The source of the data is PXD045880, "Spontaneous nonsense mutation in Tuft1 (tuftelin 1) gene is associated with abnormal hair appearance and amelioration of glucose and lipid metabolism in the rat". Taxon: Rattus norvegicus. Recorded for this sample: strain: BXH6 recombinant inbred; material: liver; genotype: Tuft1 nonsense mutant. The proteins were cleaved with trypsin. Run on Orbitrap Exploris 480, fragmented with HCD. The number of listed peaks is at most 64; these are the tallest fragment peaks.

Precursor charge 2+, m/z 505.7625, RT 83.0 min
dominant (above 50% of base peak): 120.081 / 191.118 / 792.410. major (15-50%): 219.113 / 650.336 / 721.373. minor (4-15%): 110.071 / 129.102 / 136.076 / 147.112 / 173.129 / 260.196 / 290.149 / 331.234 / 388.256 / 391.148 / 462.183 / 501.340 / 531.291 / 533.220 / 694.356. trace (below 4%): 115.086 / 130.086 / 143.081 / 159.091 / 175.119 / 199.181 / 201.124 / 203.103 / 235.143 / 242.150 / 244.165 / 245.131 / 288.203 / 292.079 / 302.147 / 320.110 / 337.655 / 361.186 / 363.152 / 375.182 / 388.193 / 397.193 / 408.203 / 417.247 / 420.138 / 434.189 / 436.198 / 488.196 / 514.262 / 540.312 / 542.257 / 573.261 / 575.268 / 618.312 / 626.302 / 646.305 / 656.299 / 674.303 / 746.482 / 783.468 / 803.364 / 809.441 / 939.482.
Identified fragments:
y1 147.112
y2 260.196
y3 331.234
y4 388.256
y5 501.340
y6 650.336
y7 721.373
y8 792.410
y9 939.482
b2 219.113
b3 290.149
b4 361.186
y1-H2O 129.102
y1-NH3 130.086
y8-NH3 2+ 388.193
a2 191.118
AA-CO internal 115.086
AA internal 143.081
LGA internal 242.150
AAC[Methylthio] internal 292.079
C[Methylthio]LG internal 320.110
AC[Methylthio]LG internal 391.148
immonium F 120.081
Call: AFAAC[Methylthio]LGAIK
Confidence in the match: 0.99
Mods: methylthio (MMTS) blocking on C5
Molecular formula: C45H75N11O11S2
Monoisotopic mass: 1009.5089 Da
Error: +1.5 ppm
Explained intensity: 78%
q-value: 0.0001
Organism: Rattus norvegicus
Order taken from the database: none